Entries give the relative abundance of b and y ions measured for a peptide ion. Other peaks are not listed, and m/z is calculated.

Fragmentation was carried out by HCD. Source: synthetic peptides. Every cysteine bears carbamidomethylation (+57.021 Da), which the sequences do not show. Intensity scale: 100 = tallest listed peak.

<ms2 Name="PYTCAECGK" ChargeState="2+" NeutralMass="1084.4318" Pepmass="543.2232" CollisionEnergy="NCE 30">
<moz>147.113 204.134 261.123 362.171 364.165 493.208 522.202 564.245 593.239 724.275 825.323 988.386</moz>
<rel>6 6 32 10 20 8 2 14 2 26 100 50</rel>
<annotation>"y1" "y2" "b2" "b3" "y3" "y4" "b4" "y5" "b5" "y6" "y7" "y8"</annotation>
</ms2>

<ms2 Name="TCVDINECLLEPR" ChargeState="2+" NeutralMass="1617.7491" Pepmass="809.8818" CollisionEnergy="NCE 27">
<moz>175.119 262.086 272.172 361.154 401.214 476.181 514.298 589.265 627.382 679.343 703.308 759.358 787.413 832.351 916.456 992.381 1030.499 1105.465 1143.583 1218.549 1258.610 1347.592 1357.678</moz>
<rel>4 98 100 22 50 50 19 12 12 2 4 4 29 6 28 2 95 4 27 4 71 3 53</rel>
<annotation>"y1" "b2" "y2" "b3" "y3" "b4" "y4" "b5" "y5" "y11²⁺" "b6" "y12²⁺" "y6" "b7" "y7" "b8" "y8" "b9" "y9" "b10" "y10" "b11" "y11"</annotation>
</ms2>

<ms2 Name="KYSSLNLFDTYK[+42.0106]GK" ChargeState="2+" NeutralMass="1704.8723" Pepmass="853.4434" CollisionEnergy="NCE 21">
<moz>147.113 204.134 292.166 374.240 379.198 537.303 579.314 638.351 693.357 751.880 753.378 780.391 789.396 806.441 900.446 953.509 1013.530 1068.536 1127.573 1240.657 1332.647 1414.721 1502.753 1559.774 1577.785</moz>
<rel>7 42 30 31 9 10 47 100 11 11 49 9 90 62 95 13 45 86 54 11 26 89 50 14 59</rel>
<annotation>"y1" "y2" "b2" "y3" "b3" "y4" "b5" "y5" "b6" "b12²⁺" "y6" "b13²⁺" "y13²⁺" "b7" "y7" "b8" "y8" "b9" "y9" "y10" "b11" "y12" "b12" "b13" "y13"</annotation>
</ms2>

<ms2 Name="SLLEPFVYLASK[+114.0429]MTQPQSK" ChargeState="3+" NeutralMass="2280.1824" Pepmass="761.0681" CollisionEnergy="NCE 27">
<moz>147.113 201.123 234.145 314.207 362.203 443.250 459.256 574.790 587.315 610.309 666.851 688.362 748.382 797.917 819.403 871.451 911.974 919.977 984.498 1041.040 1061.541 1148.573 1219.610 1332.694 1495.757</moz>
<rel>2 52 4 28 1 17 52 5 6 2 3 11 8 6 13 3 5 100 24 29 5 14 15 8 9</rel>
<annotation>"y1" "b2" "y2" "b3" "y3" "b4" "y4" "y9²⁺" "y5" "y10²⁺" "y11²⁺" "y6" "y12²⁺" "y13²⁺" "y7" "y14²⁺" "b15²⁺" "y15²⁺" "y16²⁺" "y17²⁺" "y8" "y9" "y10" "y11" "y12"</annotation>
</ms2>

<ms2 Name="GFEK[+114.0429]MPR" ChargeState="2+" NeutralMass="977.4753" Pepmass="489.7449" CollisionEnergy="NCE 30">
<moz>175.119 205.097 272.172 323.179 334.140 387.700 403.212 461.234 576.278 645.350 707.318 774.393</moz>
<rel>13 36 61 4 5 12 50 32 7 74 4 100</rel>
<annotation>"y1" "b2" "y2" "y4²⁺" "b3" "y5²⁺" "y3" "y6²⁺" "b4" "y4" "b5" "y5"</annotation>
</ms2>

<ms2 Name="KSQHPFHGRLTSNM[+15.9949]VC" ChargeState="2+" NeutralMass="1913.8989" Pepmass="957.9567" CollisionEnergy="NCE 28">
<moz>179.048 344.193 481.252 717.834 725.373 745.884 786.364 819.402 862.432 868.936 893.909 919.453 1053.482 1190.541 1337.609 1434.662 1571.721</moz>
<rel>8 6 100 4 10 10 10 29 27 53 32 6 23 11 7 64 6</rel>
<annotation>"y1" "b3" "b4" "y12²⁺" "b6" "b13²⁺" "y13²⁺" "b14²⁺" "b7" "b15²⁺" "y15²⁺" "b8" "y9" "y10" "y11" "y12" "y13"</annotation>
</ms2>

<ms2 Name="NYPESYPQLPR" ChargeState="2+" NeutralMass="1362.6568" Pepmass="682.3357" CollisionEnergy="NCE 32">
<moz>175.119 272.172 278.114 305.687 375.166 385.256 513.314 543.783 610.367 625.314 773.430 860.462 989.505 1086.558</moz>
<rel>3 13 9 3 4 4 3 47 78 2 17 59 26 100</rel>
<annotation>"y1" "y2" "b2" "y5²⁺" "b3" "y3" "y4" "y9²⁺" "y5" "y10²⁺" "y6" "y7" "y8" "y9"</annotation>
</ms2>

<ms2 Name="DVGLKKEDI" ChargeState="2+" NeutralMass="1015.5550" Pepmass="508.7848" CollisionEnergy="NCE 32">
<moz>132.102 215.103 247.129 272.124 373.226 385.208 385.724 401.737 443.237 451.271 504.266 632.361 641.398 745.445 770.441 802.467 885.468</moz>
<rel>10 39 14 33 4 6 10 82 31 53 33 49 6 12 14 100 10</rel>
<annotation>"y1" "b2" "y2" "b3" "y6²⁺" "b4" "b7²⁺" "y7²⁺" "b8²⁺" "y8²⁺" "y4" "y5" "b6" "y6" "b7" "y7" "b8"</annotation>
</ms2>

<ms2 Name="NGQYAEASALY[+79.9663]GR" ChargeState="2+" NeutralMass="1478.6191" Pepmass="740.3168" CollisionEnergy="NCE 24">
<moz>172.072 175.119 232.140 300.130 463.194 475.170 534.231 588.254 590.755 654.785 659.291 663.273 683.295 734.310 746.323 817.360 821.342 892.380 946.403 1005.464 1017.440 1180.503 1248.493</moz>
<rel>3 7 19 74 34 29 21 27 4 14 41 18 7 15 71 73 4 4 61 7 100 98 8</rel>
<annotation>"b2" "y1" "y2" "b3" "b4" "y3" "b5" "y4" "y10²⁺" "y11²⁺" "y5" "b6" "y12²⁺" "b7" "y6" "y7" "b8" "b9" "y8" "b10" "y9" "y10" "b11"</annotation>
</ms2>

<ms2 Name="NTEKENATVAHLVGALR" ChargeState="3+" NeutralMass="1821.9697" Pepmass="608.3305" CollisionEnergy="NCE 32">
<moz>175.119 216.098 288.203 345.140 383.240 416.262 418.759 444.707 468.293 515.330 518.817 529.759 554.335 598.289 611.357 628.414 654.831 675.878 704.365 716.321 739.926 765.473 768.394 787.358 804.447 836.510 854.971 888.406 935.578 987.474 1036.626 1058.511 1221.706</moz>
<rel>22 31 3 7 47 46 17 5 8 100 8 3 7 30 20 82 13 34 4 3 35 50 2 6 21 41 3 10 12 5 6 17 3</rel>
<annotation>"y1" "b2" "y2" "b3" "y7²⁺" "y4" "y8²⁺" "b8²⁺" "y9²⁺" "y5" "y10²⁺" "b10²⁺" "y11²⁺" "b11²⁺" "y12²⁺" "y6" "b12²⁺" "y13²⁺" "b13²⁺" "b6" "y14²⁺" "y7" "b15²⁺" "b7" "y15²⁺" "y8" "y16²⁺" "b8" "y9" "b9" "y10" "b10" "y12"</annotation>
</ms2>